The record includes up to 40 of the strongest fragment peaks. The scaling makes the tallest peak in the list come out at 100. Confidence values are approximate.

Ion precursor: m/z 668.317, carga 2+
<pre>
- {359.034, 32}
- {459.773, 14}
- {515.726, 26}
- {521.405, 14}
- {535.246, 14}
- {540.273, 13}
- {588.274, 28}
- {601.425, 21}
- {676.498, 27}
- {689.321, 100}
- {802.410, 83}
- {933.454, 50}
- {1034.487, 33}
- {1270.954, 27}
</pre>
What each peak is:
mz,ion
588.274,y(5)
689.321,y(6) +T
802.410,y(7) +L
933.454,y(8) +M
1034.487,y(9) +T
Likeliest peptide: SDVTMLTSDNPR (probable)
Modified residues: none; Formula: C53H90N16O22S; Explained intensity: 61%; Bonds covered: 5 of 11

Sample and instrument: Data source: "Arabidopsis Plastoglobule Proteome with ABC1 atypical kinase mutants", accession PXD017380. The sample was taken from Arabidopsis thaliana. Protein cleavage by trypsin. The mass spectrometer was Q Exactive.